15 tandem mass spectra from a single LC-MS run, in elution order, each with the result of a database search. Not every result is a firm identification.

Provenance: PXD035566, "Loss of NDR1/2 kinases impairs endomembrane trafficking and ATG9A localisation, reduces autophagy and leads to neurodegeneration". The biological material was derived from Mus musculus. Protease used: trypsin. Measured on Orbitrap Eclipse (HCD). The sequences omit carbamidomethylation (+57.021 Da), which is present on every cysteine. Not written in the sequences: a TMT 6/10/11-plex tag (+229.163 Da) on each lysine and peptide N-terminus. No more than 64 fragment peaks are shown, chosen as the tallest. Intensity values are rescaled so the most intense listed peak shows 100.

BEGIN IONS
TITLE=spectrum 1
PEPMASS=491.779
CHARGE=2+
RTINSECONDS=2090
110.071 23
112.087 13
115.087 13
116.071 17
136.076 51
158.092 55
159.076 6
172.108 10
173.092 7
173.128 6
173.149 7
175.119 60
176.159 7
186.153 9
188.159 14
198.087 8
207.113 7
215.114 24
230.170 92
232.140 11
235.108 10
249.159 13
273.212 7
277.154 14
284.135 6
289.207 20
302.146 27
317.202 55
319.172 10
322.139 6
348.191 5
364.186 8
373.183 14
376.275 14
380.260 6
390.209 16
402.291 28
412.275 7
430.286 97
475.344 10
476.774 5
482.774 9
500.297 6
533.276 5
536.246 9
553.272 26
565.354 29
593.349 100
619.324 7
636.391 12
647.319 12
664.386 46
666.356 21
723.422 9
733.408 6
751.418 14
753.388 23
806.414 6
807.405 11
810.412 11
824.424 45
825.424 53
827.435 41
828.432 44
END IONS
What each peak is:
- 175.119: y1
- 232.140: y2
- 319.172: y3
- 390.209: y4
- 553.272: y5
- 666.356: y6
- 317.202: b1
- 430.286: b2
- 593.349: b3
- 664.386: b4
- 751.418: b5
- 158.092: y1-NH3
- 215.114: y2-NH3
- 302.146: y3-NH3
- 373.183: y4-NH3
- 536.246: y5-NH3
- 412.275: b2-H2O
- 733.408: b5-H2O
- 289.207: a1
- 402.291: a2
- 565.354: a3
- 636.391: a4
- 723.422: a5
- 482.774: prec-H2O(2+)
- 159.076: int(AS)
- 207.113: int(YA-CO)
- 235.108: int(YA)
- 249.159: int(LY-CO)
- 277.154: int(LY)
- 322.139: int(YAS)
- 348.191: int(LYA)
- 112.087: imm. R-NH3
- 136.076: imm. Y
- 230.170: whole tag
Suggested sequence: SLYASGR (0.99)
Bond coverage: 6 of 6
Precursor neutral mass: 981.543 Da
Specificity: one end was not made by the enzyme

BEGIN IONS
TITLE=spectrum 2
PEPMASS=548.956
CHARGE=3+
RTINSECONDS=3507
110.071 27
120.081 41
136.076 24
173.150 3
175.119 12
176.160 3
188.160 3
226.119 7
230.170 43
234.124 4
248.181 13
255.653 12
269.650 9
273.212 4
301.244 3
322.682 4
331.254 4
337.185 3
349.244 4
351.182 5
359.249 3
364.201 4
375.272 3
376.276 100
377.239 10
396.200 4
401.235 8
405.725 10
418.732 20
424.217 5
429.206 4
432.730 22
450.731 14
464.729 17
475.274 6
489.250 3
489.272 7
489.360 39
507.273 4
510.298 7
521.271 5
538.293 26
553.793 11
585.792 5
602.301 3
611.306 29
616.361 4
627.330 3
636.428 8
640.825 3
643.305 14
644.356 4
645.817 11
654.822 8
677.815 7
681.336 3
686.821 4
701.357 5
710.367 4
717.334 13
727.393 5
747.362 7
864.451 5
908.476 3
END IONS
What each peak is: nothing assigned
Suggested sequence: no peptide assigned
Precursor neutral mass: 1643.846 Da

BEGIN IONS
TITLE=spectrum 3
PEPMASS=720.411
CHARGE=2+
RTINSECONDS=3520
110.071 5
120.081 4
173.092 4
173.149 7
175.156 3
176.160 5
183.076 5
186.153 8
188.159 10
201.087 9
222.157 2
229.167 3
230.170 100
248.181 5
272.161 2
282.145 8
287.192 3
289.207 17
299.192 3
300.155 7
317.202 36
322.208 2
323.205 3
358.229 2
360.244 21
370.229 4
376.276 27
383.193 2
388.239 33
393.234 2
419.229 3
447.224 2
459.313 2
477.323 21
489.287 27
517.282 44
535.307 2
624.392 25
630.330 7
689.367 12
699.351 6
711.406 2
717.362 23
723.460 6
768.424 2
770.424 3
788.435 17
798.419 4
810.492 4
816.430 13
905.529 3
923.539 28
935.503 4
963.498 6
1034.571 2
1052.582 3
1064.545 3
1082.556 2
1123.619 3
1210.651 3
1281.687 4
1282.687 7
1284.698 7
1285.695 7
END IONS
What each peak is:
- 376.276: y1
- 477.323: y2
- 624.392: y3
- 723.460: y4
- 810.492: y5
- 923.539: y6
- 1052.582: y7
- 1123.619: y8
- 317.202: b1
- 388.239: b2
- 517.282: b3
- 630.330: b4
- 717.362: b5
- 816.430: b6
- 963.498: b7
- 1064.545: b8
- 459.313: y2-H2O
- 905.529: y6-H2O
- 1034.571: y7-H2O
- 370.229: b2-H2O
- 699.351: b5-H2O
- 798.419: b6-H2O
- 289.207: a1
- 360.244: a2
- 489.287: a3
- 689.367: a5
- 788.435: a6
- 935.503: a7
- 711.406: prec-H2O(2+)
- 173.092: int(AE-CO)
- 183.076: int(AE-H2O)
- 201.087: int(AE)
- 282.145: int(P(+15.99)SV-H2O)
- 300.155: int(P(+15.99)SV)
- 447.224: int(P(+15.99)SVF)
- 120.081: imm. F
- 230.170: whole tag
Suggested sequence: SAEP(+15.99)SVFTK (0.90)
Bond coverage: 8 of 8
Precursor neutral mass: 1438.807 Da

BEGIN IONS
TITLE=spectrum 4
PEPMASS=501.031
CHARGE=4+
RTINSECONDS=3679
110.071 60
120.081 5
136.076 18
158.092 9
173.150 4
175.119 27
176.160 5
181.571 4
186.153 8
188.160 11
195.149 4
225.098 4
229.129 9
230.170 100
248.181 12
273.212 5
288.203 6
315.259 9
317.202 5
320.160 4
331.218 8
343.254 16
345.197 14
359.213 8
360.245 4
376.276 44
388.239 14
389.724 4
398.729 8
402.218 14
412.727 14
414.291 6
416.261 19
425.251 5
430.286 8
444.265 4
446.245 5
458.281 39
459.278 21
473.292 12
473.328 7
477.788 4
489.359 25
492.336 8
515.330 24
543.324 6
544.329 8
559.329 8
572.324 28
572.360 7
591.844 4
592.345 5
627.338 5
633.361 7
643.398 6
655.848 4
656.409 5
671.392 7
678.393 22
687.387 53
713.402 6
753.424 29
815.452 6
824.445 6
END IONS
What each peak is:
- 376.276: y1
- 489.359: y2
- 477.788: y6(2+)
- 591.844: y8(2+)
- 343.254: b1
- 458.281: b2
- 572.324: b3
- 671.392: b4
- 315.259: a1
- 430.286: a2
- 544.329: a3
- 643.398: a4
- 110.071: imm. H
- 230.170: whole tag
- 592.345: y8(2+) isotope
Suggested sequence: LDNVM(+15.99)LDRDGHIK with an M+1 precursor (0.99)
Bond coverage: 8 of 12
Precursor neutral mass: 2000.095 Da (M+1 peak)

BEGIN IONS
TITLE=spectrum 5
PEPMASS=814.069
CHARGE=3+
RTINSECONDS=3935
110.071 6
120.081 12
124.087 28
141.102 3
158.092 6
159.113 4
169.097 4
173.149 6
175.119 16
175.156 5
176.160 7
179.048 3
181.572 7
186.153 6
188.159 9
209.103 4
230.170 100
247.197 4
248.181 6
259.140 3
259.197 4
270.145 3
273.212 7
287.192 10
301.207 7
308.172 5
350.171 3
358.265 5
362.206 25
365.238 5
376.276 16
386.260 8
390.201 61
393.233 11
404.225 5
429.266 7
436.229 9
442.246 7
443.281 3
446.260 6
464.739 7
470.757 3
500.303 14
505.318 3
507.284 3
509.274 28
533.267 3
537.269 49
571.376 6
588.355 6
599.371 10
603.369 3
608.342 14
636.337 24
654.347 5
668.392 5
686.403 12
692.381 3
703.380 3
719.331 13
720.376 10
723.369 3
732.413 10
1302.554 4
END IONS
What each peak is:
- 175.119: y1
- 404.225: y3
- 533.267: y4
- 719.331: y6
- 287.192: b1
- 386.260: b2
- 443.281: b3
- 500.303: b4
- 599.371: b5
- 686.403: b6
- 158.092: y1-NH3
- 259.140: y2-NH3
- 668.392: b6-H2O
- 259.197: a1
- 358.265: a2
- 571.376: a5
- 120.081: imm. F
- 230.170: whole tag
Suggested sequence: GVGGVSVTSFPARCDGEEQTR with an M+2 precursor (0.99)
Bond coverage: 10 of 20
Precursor neutral mass: 2439.185 Da (M+2 peak)

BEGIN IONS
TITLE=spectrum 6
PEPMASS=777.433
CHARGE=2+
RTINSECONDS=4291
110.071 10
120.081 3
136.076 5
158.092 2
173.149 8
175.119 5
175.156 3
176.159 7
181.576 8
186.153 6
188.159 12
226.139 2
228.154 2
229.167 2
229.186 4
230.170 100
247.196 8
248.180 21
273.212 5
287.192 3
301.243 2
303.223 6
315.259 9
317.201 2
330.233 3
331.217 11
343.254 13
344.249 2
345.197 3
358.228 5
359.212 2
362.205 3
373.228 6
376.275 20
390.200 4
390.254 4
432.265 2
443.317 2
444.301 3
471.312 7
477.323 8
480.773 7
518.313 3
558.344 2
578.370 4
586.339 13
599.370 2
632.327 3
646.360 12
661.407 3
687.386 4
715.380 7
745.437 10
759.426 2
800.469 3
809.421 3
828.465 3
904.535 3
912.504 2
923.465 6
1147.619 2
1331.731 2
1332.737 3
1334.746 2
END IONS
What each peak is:
- 376.275: y1
- 477.323: y2
- 578.370: y3
- 343.254: b1
- 471.312: b2
- 586.339: b3
- 715.380: b4
- 828.465: b5
- 661.407: y4-CH4SO
- 315.259: a1
- 443.317: a2
- 558.344: a3
- 687.386: a4
- 800.469: a5
- 230.170: whole tag
Suggested sequence: LQDELM(+15.99)TTK with an M+1 precursor (0.90)
Bond coverage: 8 of 8
Precursor neutral mass: 1552.851 Da (M+1 peak)

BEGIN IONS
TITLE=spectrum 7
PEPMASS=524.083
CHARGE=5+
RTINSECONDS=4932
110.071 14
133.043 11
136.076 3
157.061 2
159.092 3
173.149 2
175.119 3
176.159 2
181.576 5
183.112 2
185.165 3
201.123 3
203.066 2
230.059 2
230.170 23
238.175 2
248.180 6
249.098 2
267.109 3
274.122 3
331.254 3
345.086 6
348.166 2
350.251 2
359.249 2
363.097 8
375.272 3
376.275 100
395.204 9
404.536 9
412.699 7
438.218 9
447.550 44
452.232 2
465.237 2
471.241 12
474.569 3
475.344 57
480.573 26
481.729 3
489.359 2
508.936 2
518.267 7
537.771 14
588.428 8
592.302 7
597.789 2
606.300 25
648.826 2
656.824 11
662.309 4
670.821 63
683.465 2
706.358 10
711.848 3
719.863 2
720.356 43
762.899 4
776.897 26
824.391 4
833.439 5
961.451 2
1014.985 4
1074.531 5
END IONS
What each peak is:
- 376.275: y1
- 475.344: y2
- 238.175: y2(2+)
- 588.428: y3
- 824.391: b4
- 412.699: b4(2+)
- 961.451: b5
- 1074.531: b6
- 537.771: b6(2+)
- 606.300: b7(2+)
- 404.536: b7(3+)
- 670.821: b8(2+)
- 447.550: b8(3+)
- 720.356: b9(2+)
- 480.573: b9(3+)
- 776.897: b10(2+)
- 518.267: b10(3+)
- 833.439: b11(2+)
- 359.249: y1-NH3
- 597.789: b7-NH3(2+)
- 662.309: b8-NH3(2+)
- 711.848: b9-NH3(2+)
- 203.066: int(SD)
- 249.098: int(HE-H2O)
- 267.109: int(HE)
- 274.122: int(LC)
- 345.086: int(CSD-H2O)
- 363.097: int(CSD)
- 110.071: imm. H
- 133.043: imm. C(cam)
- 136.076: imm. Y
- 230.170: whole tag
Suggested sequence: CYRDHLHEVLLCSDLVK with an M+1 precursor (0.99)
Bond coverage: 11 of 16
Precursor neutral mass: 2615.379 Da (M+1 peak)

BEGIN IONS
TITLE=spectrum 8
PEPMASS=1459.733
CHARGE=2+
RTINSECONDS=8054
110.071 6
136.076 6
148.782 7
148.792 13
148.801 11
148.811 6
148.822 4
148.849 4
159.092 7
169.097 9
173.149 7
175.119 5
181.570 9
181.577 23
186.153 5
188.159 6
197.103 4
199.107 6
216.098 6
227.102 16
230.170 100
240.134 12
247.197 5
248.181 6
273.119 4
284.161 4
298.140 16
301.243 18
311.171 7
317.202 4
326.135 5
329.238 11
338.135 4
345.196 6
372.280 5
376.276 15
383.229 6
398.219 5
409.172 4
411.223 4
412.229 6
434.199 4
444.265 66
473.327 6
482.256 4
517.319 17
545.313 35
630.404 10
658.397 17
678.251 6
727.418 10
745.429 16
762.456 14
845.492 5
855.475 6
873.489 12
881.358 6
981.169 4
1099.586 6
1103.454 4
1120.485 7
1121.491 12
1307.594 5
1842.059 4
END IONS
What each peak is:
- 434.199: y4
- 881.358: y7
- 1120.485: y10
- 329.238: b1
- 444.265: b2
- 545.313: b3
- 658.397: b4
- 745.429: b5
- 873.489: b6
- 1099.586: b8
- 273.119: y2-NH3
- 678.251: y6-NH3
- 1103.454: y10-NH3
- 727.418: b5-H2O
- 855.475: b6-H2O
- 301.243: a1
- 517.319: a3
- 630.404: a4
- 845.492: a6
- 240.134: int(PAA)
- 284.161: int(SVP)
- 298.140: int(PEA)
- 411.223: int(PEAL)
- 159.092: imm. W
- 230.170: whole tag
- 1121.491: y10 isotope
Suggested sequence: VDTLSQPEALSQISVPAAWCTSGRD with an M+1 precursor (0.90)
Bond coverage: 10 of 24
Precursor neutral mass: 2917.451 Da (M+1 peak)

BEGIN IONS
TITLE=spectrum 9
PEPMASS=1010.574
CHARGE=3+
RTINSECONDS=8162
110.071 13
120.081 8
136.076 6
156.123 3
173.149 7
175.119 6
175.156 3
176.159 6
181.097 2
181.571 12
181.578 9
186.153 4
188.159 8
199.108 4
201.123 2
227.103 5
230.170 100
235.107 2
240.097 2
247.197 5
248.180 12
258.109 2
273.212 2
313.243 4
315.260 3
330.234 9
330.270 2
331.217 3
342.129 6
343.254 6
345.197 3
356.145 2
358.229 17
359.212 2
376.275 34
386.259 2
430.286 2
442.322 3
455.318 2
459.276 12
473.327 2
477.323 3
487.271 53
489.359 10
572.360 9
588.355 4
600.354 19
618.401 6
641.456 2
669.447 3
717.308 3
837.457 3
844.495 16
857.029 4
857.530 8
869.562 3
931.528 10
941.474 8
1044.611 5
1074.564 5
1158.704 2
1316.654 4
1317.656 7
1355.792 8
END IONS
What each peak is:
- 376.275: y1
- 489.359: y2
- 618.401: y3
- 844.495: y5
- 931.528: y6
- 1044.611: y7
- 1355.792: y10
- 857.029: y11(2+)
- 358.229: b1
- 487.271: b2
- 600.354: b3
- 941.474: b6
- 1316.654: b9
- 837.457: b10(2+)
- 330.234: a1
- 459.276: a2
- 572.360: a3
- 181.097: int(PT-H2O)
- 199.108: int(PT)
- 201.123: int(LS)
- 227.103: int(PE)
- 342.129: int(PED)
- 356.145: int(PEE)
- 455.318: int(KP)
- 669.447: int(KPTL)
- 717.308: int(PEDFLD)
- 120.081: imm. F
- 230.170: whole tag
- 857.530: y11(2+) isotope
- 1317.656: b9 isotope
Suggested sequence: QEIPEDFLDKPTLLSPEELK with an M+1 precursor (0.99)
Bond coverage: 12 of 19
Precursor neutral mass: 3028.700 Da (M+1 peak)

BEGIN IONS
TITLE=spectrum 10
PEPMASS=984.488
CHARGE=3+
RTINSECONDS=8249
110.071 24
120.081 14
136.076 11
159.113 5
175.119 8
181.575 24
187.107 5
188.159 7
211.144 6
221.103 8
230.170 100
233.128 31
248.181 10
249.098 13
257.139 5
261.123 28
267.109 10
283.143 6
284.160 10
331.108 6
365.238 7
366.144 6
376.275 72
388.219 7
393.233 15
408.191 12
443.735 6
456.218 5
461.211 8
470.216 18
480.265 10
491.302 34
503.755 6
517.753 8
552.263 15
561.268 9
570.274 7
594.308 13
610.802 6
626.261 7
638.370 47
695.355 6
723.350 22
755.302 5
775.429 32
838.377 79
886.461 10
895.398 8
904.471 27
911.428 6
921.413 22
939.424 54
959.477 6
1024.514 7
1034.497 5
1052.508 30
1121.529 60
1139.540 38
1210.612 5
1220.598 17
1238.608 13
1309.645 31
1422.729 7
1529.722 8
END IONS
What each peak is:
- 376.275: y1
- 491.302: y2
- 638.370: y3
- 775.429: y4
- 388.219: y4(2+)
- 904.471: y5
- 1529.722: y9
- 393.233: b1
- 480.265: b2
- 594.308: b3
- 723.350: b4
- 838.377: b5
- 939.424: b6
- 1052.508: b7
- 1139.540: b8
- 1238.608: b9
- 1309.645: b10
- 1422.729: b11
- 886.461: y5-H2O
- 443.735: y5-H2O(2+)
- 921.413: b6-H2O
- 1034.497: b7-H2O
- 1121.529: b8-H2O
- 1220.598: b9-H2O
- 365.238: a1
- 695.355: a4
- 911.428: a6
- 1024.514: a7
- 1210.612: a9
- 159.113: int(SV-CO)
- 187.107: int(SV)
- 211.144: int(LP)
- 233.128: int(PY-CO)
- 249.098: int(EH-H2O)
- 261.123: int(PY)
- 267.109: int(EH)
- 366.144: int(FW(+31.99))
- 408.191: int(PYF)
- 626.261: int(PYFW(+31.99))
- 755.302: int(PYFW(+31.99)E)
- 110.071: imm. H
- 120.081: imm. F
- 136.076: imm. Y
- 230.170: whole tag
Suggested sequence: YSNEDTLSVALPYFW(+31.99)EHFDK (0.85)
Bond coverage: 16 of 19
Precursor neutral mass: 2950.442 Da

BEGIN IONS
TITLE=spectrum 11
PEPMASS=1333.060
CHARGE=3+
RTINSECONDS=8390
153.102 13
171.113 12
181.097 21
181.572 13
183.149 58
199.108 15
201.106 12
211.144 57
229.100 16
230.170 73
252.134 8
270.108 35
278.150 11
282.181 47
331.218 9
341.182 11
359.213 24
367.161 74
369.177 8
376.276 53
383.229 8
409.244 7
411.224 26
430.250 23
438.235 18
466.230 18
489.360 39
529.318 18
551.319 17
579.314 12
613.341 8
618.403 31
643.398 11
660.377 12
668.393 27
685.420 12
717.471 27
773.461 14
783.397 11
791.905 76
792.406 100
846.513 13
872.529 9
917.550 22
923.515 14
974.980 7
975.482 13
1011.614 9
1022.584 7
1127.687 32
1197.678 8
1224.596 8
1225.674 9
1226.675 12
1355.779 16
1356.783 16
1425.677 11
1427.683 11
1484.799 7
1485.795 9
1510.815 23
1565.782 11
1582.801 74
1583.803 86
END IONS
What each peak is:
- 376.276: y1
- 489.360: y2
- 618.403: y3
- 717.471: y4
- 846.513: y5
- 917.550: y6
- 1127.687: y8
- 1355.779: y10
- 359.213: b1
- 430.250: b2
- 529.318: b3
- 685.420: b4
- 1225.674: b10
- 613.341: b10(2+)
- 1582.801: b14
- 791.905: b14(2+)
- 974.980: b18(2+)
- 668.393: b4-NH3
- 383.229: b5-NH3(2+)
- 923.515: b7-NH3
- 1022.584: b8-NH3
- 1565.782: b14-NH3
- 783.397: b14-NH3(2+)
- 331.218: a1
- 1197.678: a10
- 252.134: int(PPG)
- 270.108: int(GDP)
- 282.181: int(PLA)
- 367.161: int(GDPP)
- 369.177: int(PGDV)
- 409.244: int(LPTP)
- 411.224: int(PLAE)
- 466.230: int(PPGDV)
- 579.314: int(PPGDVL)
- 230.170: whole tag
- 792.406: b14(2+) isotope
- 975.482: b18(2+) isotope
- 1226.675: b10 isotope
- 1356.783: y10 isotope
- 1583.803: b14 isotope
Suggested sequence: EAVRPSAVGEGQGDPPGDVLPTPLAPMPLAEVELK with an M+2 precursor (0.90)
Bond coverage: 15 of 34
Precursor neutral mass: 3996.158 Da (M+2 peak)

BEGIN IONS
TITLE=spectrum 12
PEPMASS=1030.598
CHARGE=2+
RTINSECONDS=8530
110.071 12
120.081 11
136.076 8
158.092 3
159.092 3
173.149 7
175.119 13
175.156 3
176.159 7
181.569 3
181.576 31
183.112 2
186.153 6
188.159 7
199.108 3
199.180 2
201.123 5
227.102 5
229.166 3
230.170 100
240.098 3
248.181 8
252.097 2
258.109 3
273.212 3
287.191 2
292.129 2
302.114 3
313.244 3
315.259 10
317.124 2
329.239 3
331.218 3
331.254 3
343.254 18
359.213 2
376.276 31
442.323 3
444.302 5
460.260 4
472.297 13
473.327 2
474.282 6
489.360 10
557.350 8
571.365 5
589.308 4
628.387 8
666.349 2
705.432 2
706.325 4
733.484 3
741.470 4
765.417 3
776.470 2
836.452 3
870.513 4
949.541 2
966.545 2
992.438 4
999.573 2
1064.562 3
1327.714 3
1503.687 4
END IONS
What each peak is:
- 376.276: y1
- 489.360: y2
- 733.484: y4
- 343.254: b1
- 472.297: b2
- 571.365: b3
- 628.387: b4
- 741.470: b5
- 870.513: b6
- 315.259: a1
- 444.302: a2
- 230.170: whole tag
Suggested sequence: LEVGLEQQAELMLK with an M+1 precursor (0.99)
Bond coverage: 9 of 13
Precursor neutral mass: 2059.181 Da (M+1 peak)

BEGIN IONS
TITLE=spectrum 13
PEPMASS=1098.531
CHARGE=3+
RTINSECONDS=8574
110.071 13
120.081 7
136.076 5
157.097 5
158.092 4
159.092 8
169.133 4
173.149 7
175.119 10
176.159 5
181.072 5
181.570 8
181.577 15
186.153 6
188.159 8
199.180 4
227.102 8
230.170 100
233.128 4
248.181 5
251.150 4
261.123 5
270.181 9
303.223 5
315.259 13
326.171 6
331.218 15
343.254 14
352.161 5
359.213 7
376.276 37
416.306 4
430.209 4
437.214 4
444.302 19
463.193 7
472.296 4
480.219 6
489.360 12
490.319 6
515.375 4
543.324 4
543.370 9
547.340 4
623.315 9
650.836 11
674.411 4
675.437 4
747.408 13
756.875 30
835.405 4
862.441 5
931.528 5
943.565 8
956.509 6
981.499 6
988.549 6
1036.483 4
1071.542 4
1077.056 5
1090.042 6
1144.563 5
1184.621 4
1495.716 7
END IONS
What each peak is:
- 376.276: y1
- 489.360: y2
- 675.437: y3
- 343.254: b1
- 444.302: b2
- 747.408: b5
- 1036.483: b7
- 315.259: a1
- 416.306: a2
- 120.081: imm. F
- 159.092: imm. W
- 230.170: whole tag
Suggested sequence: LTTSDCECLFQAEDRDDMLSWIK with an M+2 precursor (0.90)
Bond coverage: 7 of 22
Precursor neutral mass: 3292.571 Da (M+2 peak)

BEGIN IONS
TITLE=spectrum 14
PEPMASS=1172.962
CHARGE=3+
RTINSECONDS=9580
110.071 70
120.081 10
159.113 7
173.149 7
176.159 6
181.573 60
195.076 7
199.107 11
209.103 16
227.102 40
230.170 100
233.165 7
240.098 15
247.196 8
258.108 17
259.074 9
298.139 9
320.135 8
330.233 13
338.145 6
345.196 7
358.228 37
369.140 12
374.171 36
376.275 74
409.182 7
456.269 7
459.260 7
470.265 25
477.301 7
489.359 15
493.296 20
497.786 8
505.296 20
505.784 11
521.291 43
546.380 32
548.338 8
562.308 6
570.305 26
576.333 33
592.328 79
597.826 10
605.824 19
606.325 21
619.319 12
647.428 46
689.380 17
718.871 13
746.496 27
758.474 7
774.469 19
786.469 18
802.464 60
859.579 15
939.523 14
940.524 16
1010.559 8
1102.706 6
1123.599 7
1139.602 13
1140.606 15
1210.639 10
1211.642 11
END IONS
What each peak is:
- 376.275: y1
- 489.359: y2
- 546.380: y3
- 647.428: y4
- 746.496: y5
- 859.579: y6
- 358.228: b1
- 505.296: b2
- 576.333: b3
- 689.380: b4
- 802.464: b5
- 939.523: b6
- 470.265: b6(2+)
- 1010.559: b7
- 505.784: b7(2+)
- 1139.602: b8
- 570.305: b8(2+)
- 1210.639: b9
- 605.824: b9(2+)
- 718.871: b11(2+)
- 330.233: a1
- 477.301: a2
- 548.338: a3
- 774.469: a5
- 199.107: int(PE-CO)
- 209.103: int(HA)
- 227.102: int(PE)
- 240.098: int(EQ-H2O)
- 258.108: int(EQ)
- 298.139: int(EAP)
- 320.135: int(HAE-H2O)
- 338.145: int(HAE)
- 374.171: int(PEF)
- 409.182: int(HAEA)
- 110.071: imm. H
- 120.081: imm. F
- 230.170: whole tag
- 606.325: b9(2+) isotope
- 940.524: b6 isotope
- 1140.606: b8 isotope
- 1211.642: b9 isotope
Suggested sequence: QFAP(+15.99)IHAEAPEFIEM(+15.99)SVEQEILVTGIK (0.55)
Precursor neutral mass: 3515.864 Da

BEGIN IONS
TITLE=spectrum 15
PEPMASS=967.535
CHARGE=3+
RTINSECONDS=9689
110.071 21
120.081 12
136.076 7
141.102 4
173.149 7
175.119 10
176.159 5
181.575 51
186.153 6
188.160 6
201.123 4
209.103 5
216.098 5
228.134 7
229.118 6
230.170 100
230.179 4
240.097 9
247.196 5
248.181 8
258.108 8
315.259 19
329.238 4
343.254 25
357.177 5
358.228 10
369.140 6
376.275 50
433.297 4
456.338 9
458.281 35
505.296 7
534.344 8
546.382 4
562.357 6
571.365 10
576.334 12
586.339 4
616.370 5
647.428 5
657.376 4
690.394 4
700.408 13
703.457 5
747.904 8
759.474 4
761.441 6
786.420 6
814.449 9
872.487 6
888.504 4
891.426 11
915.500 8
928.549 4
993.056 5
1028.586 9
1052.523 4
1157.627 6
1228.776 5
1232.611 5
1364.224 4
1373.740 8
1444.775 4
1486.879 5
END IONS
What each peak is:
- 376.275: y1
- 562.357: y2
- 1228.776: y8
- 993.056: y14(2+)
- 343.254: b1
- 458.281: b2
- 571.365: b3
- 700.408: b4
- 814.449: b5
- 915.500: b6
- 1028.586: b7
- 1157.627: b8
- 928.549: y5-NH3
- 315.259: a1
- 357.177: int(LEN)
- 230.170: whole tag
Suggested sequence: IDLENTLEQEQEALVNRLWK with an M+1 precursor (0.99)
Bond coverage: 11 of 19
Precursor neutral mass: 2899.583 Da (M+1 peak)